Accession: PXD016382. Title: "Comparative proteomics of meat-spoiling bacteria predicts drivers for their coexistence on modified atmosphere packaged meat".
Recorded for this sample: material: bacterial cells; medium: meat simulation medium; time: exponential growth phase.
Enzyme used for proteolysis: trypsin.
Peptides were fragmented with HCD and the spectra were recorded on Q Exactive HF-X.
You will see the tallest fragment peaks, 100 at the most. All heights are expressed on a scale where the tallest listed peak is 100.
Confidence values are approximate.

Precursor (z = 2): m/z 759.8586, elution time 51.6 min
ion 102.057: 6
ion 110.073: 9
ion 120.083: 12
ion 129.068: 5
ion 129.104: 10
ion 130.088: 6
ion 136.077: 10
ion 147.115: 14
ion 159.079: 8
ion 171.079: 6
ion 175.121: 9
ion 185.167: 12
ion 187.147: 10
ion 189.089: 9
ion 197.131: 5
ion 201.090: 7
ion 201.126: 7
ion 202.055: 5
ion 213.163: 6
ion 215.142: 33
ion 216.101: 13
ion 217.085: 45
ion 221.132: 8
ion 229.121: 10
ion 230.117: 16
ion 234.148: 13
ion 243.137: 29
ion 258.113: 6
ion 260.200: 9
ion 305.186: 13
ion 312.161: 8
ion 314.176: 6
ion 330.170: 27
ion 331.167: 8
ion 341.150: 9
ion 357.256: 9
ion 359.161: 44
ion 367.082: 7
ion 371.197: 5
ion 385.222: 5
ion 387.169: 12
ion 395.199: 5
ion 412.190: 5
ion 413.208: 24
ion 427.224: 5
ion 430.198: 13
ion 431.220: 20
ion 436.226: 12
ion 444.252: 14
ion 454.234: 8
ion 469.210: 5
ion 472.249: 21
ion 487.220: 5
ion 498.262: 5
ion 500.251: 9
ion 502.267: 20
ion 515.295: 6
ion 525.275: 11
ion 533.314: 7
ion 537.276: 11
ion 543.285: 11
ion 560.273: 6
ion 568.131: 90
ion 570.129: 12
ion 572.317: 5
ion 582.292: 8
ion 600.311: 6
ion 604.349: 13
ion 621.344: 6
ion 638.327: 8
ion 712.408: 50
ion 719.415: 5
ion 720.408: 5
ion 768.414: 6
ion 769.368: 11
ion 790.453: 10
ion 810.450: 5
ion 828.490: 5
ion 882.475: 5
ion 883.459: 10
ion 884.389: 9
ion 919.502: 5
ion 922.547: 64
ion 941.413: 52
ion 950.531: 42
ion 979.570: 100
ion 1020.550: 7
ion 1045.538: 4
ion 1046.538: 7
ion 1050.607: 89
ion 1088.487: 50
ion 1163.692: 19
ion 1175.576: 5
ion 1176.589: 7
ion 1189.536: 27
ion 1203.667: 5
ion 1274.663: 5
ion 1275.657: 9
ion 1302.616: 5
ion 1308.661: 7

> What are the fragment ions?
147.115 is y1+ +K, 234.148 is y2+ +S, 305.186 is y3+ +A, 436.226 is y4+ +M, 537.276 is y5+ +T, 638.327 is y6+ +T, 769.368 is y7+ +M, 884.389 is y8+ +D, 941.413 is y9+ +G, 1088.487 is y10+ +F, 1189.536 is y11+ +T, 1302.616 is y12+ +L, 217.085 is b2+ +TD, 330.170 is b3+ +L, 431.220 is b4+ +T, 129.104 is y1-H2O+, 130.088 is y1-NH3+, 312.161 is b3-H2O+, 413.208 is b4-H2O+, 560.273 is b5-H2O+, 189.089 is a2+, 120.083 is F immonium

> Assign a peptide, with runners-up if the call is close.
TDLTFGDMTTMASK
How sure: 0.90